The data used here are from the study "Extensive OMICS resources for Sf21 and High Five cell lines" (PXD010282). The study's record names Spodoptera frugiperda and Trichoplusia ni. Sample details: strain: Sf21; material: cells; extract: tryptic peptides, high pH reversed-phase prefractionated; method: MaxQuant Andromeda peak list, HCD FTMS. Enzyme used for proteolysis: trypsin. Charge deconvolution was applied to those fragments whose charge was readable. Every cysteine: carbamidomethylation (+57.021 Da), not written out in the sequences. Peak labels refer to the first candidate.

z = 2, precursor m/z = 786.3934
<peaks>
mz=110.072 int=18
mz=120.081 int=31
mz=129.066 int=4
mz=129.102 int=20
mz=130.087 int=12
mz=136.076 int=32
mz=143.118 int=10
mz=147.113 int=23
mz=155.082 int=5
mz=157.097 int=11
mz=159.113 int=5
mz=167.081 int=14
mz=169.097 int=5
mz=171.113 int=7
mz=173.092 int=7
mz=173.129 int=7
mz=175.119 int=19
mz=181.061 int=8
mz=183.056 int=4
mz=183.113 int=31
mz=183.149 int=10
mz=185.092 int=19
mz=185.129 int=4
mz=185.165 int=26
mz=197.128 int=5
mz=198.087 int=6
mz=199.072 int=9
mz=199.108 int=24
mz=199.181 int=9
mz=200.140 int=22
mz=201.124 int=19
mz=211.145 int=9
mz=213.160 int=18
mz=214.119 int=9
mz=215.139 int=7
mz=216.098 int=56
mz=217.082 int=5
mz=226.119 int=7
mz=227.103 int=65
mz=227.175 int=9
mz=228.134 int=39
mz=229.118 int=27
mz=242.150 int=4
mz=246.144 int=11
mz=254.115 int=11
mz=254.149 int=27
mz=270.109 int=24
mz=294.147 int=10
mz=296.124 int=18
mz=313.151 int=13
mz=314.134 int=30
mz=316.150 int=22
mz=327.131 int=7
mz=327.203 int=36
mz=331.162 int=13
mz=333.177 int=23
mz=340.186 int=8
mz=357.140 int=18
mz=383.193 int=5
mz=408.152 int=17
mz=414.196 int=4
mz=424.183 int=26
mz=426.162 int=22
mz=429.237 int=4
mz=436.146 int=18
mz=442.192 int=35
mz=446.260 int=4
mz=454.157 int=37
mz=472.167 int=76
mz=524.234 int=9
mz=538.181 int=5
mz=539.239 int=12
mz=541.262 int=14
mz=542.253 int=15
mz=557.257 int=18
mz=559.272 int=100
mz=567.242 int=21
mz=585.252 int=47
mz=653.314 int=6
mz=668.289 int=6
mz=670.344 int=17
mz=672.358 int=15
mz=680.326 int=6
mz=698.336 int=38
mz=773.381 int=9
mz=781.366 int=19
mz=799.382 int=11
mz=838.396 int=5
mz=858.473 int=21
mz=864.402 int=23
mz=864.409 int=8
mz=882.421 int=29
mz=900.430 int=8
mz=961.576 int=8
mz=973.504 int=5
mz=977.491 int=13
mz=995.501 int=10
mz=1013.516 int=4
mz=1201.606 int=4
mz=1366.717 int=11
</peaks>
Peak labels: 246.14 is y2 | 333.18 is y3 | 559.27 is y5 | 672.36 is y6 | 155.08 is b2 | 270.11 is b3 | 357.14 is b4 | 472.17 is b5 | 585.25 is b6 | 698.34 is b7 | 799.38 is b8 | 900.43 is b9 | 1013.52 is b10 | 228.13 is y2-H2O | 229.12 is y2-NH3 | 316.15 is y3-NH3 | 541.26 is y5-H2O | 454.16 is b5-H2O | 567.24 is b6-H2O | 680.33 is b7-H2O | 781.37 is b8-H2O | 882.42 is b9-H2O | 995.50 is b10-H2O | 557.26 is a6 | 670.34 is a7 | 296.12 is int PES-H2O | 314.13 is int PES | 340.19 is int LPE | 429.24 is int SDII | 442.19 is int PESQ
Sequence: PGDSDIITTLPESQV - 99%
Mods: none
Molecular formula: C67H110N16O27
Theoretical neutral mass: 1570.7726 Da
Error: -0.2 ppm
Bonds covered: 11 of 14
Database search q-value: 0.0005
Order taken from the database: P1-G2, P11-E12, Q14-V15